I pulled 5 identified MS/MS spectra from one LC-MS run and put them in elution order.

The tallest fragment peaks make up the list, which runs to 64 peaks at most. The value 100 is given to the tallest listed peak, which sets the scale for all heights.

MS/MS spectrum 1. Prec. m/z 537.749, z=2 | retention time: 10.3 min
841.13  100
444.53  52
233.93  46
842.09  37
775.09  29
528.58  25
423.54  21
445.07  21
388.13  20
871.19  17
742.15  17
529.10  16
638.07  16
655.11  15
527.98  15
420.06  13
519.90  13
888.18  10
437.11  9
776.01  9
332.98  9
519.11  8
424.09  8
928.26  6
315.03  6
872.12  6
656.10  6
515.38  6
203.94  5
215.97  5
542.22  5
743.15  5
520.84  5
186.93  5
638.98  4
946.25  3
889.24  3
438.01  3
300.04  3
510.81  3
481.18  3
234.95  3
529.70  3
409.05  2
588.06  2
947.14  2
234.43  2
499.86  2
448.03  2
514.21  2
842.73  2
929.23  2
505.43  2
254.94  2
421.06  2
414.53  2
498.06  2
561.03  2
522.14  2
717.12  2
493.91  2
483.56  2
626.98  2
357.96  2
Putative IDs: {"SVIHCDADSK": "almost certain"}
Theoretical neutral mass: 1073.4812 Da
Organism: Homo sapiens
Precursor neutral mass: 1073.483 Da
Ions assigned: b8 = 841.13 | y8++ = 444.53 | y2 = 233.93 | b8 isotope = 842.09 | y7 = 775.09 | parent-H2O++ = 528.58 | y7++ = 388.13 | y8-NH3 = 871.19 | y6 = 638.07 | b6 = 655.11 | y4 = 420.06 | y8 = 888.18 | b4 = 437.11 | y7 isotope = 776.01 | b9 = 928.26 | y8-NH3 isotope = 872.12 | b6 isotope = 656.10 | y2-H2O = 215.97 | b2 = 186.93 | y6 isotope = 638.98 | y8 isotope = 889.24 | b4 isotope = 438.01 | b3 = 300.04 | a4 = 409.05 | b9 isotope = 929.23 | y4 isotope = 421.06 | b5-H2O = 522.14

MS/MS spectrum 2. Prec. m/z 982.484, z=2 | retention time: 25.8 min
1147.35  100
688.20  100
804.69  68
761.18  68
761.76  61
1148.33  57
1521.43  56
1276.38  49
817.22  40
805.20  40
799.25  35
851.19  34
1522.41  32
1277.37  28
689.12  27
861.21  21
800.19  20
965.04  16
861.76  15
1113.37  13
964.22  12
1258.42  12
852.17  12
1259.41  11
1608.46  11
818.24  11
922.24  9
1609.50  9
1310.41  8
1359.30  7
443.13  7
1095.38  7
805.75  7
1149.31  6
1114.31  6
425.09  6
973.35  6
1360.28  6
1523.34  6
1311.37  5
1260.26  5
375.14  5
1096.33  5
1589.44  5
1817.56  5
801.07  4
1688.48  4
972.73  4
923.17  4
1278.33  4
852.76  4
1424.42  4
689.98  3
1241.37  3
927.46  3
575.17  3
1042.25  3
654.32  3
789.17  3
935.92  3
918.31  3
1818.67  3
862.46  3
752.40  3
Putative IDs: {"EILSPNYPQAYPSEVEK": "almost certain"}
Theoretical neutral mass: 1962.9575 Da
Organism: Homo sapiens
Precursor neutral mass: 1962.953 Da
Ions assigned: y10 = 1147.35 | y6 = 688.20 | y14++ = 804.69 | y13++ = 761.18 | y10 isotope = 1148.33 | y13 = 1521.43 | b11 = 1276.38 | b7 = 817.22 | b7-H2O = 799.25 | y7 = 851.19 | y13 isotope = 1522.41 | b11 isotope = 1277.37 | y6 isotope = 689.12 | y15++ = 861.21 | b10 = 1113.37 | b11-H2O = 1258.42 | y7 isotope = 852.17 | y14 = 1608.46 | b7 isotope = 818.24 | y8 = 922.24 | y14 isotope = 1609.50 | y11 = 1310.41 | b4 = 443.13 | b10-H2O = 1095.38 | b10 isotope = 1114.31 | b4-H2O = 425.09 | parent-H2O++ = 973.35 | y11 isotope = 1311.37 | y3 = 375.14 | b14 = 1589.44 | b15 = 1688.48 | y8 isotope = 923.17 | y12 = 1424.42 | b9 = 1042.25 | b6 = 654.32 | a7 = 789.17

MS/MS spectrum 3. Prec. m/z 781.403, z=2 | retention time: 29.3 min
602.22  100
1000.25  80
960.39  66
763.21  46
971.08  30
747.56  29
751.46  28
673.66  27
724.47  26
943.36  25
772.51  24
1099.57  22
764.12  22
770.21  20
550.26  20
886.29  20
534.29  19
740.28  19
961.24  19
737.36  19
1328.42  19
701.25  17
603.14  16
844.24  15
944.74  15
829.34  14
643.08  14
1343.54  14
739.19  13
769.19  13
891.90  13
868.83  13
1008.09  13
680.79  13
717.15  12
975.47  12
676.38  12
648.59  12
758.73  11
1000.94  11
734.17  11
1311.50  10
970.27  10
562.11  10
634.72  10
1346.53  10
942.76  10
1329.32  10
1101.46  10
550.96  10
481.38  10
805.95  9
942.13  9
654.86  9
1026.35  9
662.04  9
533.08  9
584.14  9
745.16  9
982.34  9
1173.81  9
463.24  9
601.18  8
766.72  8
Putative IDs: {"LYWVNGQVPDGVSK": "almost certain"}
Theoretical neutral mass: 1560.7936 Da
Organism: Homo sapiens
Precursor neutral mass: 1560.791 Da
Ions assigned: y6 = 602.22 | y10 = 1000.25 | b8 = 960.39 | b8-NH3 = 943.36 | parent-H2O++ = 772.51 | y11 = 1099.57 | y11++ = 550.26 | y9 = 886.29 | b8 isotope = 961.24 | b12 = 1328.42 | y7 = 701.25 | y6 isotope = 603.14 | b7-NH3 = 844.24 | y8 = 829.34 | b5 = 676.38 | b12-NH3 = 1311.50 | b4 = 562.11 | b12 isotope = 1329.32 | y6-H2O = 584.14 | b3 = 463.24

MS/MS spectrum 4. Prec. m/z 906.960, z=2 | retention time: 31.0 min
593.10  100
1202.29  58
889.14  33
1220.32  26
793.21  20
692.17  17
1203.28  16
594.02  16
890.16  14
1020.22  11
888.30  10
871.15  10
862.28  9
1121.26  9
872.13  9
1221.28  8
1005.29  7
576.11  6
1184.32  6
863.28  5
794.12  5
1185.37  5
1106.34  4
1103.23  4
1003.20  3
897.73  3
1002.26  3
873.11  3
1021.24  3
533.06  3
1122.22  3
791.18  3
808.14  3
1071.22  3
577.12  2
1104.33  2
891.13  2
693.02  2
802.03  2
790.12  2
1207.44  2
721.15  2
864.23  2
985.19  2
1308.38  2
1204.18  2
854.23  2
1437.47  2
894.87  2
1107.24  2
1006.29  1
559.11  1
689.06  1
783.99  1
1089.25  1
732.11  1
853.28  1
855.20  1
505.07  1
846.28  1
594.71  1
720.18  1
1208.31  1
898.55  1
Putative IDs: {"NNFETTTVITVPTGYR": "almost certain"}
Theoretical neutral mass: 1811.9054 Da
Organism: Homo sapiens
Precursor neutral mass: 1811.905 Da
Ions assigned: y5 = 593.10 | b11-H2O = 1202.29 | b8-H2O = 889.14 | b11 = 1220.32 | y7 = 793.21 | y6 = 692.17 | b11-H2O isotope = 1203.28 | y5 isotope = 594.02 | b9 = 1020.22 | y8-H2O = 888.30 | b10 = 1121.26 | b11 isotope = 1221.28 | y9 = 1005.29 | y5-NH3 = 576.11 | y7 isotope = 794.12 | y10 = 1106.34 | b10-H2O = 1103.23 | b9-NH3 = 1003.20 | parent-H2O++ = 897.73 | b9-H2O = 1002.26 | b9 isotope = 1021.24 | b10 isotope = 1122.22 | b7-NH3 = 791.18 | b7 = 808.14 | y5-NH3 isotope = 577.12 | y6 isotope = 693.02 | y10 isotope = 1107.24 | y9 isotope = 1006.29

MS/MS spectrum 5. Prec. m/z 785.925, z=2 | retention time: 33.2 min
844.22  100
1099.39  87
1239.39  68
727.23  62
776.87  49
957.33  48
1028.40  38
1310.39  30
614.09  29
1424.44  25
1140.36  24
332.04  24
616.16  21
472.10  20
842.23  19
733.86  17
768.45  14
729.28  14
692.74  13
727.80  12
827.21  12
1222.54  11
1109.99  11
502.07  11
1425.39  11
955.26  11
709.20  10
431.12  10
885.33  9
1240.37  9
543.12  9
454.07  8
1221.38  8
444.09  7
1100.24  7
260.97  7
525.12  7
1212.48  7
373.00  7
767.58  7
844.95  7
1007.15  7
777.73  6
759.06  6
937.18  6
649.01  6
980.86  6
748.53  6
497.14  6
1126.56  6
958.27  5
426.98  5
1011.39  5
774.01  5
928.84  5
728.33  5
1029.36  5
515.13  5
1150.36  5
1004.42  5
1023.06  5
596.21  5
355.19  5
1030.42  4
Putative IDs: {"VSDGIAALDLNAVANK": "almost certain"}
Theoretical neutral mass: 1569.8362 Da
Organism: Homo sapiens
Precursor neutral mass: 1569.835 Da
Ions assigned: y8 = 844.22 | y11 = 1099.39 | b13 = 1239.39 | b8 = 727.23 | parent-H2O++ = 776.87 | y9 = 957.33 | y10 = 1028.40 | b14 = 1310.39 | b7 = 614.09 | b15 = 1424.44 | b12 = 1140.36 | y3 = 332.04 | y6 = 616.16 | b5 = 472.10 | b9 = 842.23 | y7 = 729.28 | y14++ = 692.74 | y8-NH3 = 827.21 | y5 = 502.07 | b15 isotope = 1425.39 | b10 = 955.26 | b8-H2O = 709.20 | y4 = 431.12 | b13 isotope = 1240.37 | b6 = 543.12 | b5-H2O = 454.07 | b13-H2O = 1221.38 | a5 = 444.09 | y11 isotope = 1100.24 | y2 = 260.97 | b6-H2O = 525.12 | y12 = 1212.48 | y9 isotope = 958.27 | y10-NH3 = 1011.39 | y10 isotope = 1029.36 | a6 = 515.13 | b7-H2O = 596.21

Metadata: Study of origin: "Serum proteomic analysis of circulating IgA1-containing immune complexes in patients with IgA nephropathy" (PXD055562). The analysed material came from Homo sapiens. The study asks which serum proteins travel with IgA1 in circulating immune complexes in IgA nephropathy. Serum IgA1 from patients and healthy controls was purified and separated by size exclusion chromatography into three molecular forms: immune complexes, polymeric IgA1 and monomeric IgA1. Each form was proteolytically digested and its proteome profiled by LC-MS. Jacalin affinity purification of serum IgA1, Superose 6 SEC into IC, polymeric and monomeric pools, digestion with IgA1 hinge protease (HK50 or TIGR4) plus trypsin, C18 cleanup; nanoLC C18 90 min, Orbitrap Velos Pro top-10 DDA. enzyme=trypsin. Spectra from LTQ Orbitrap Velos. Low-resolution MS/MS; allow 0.5 m/z on fragment masses.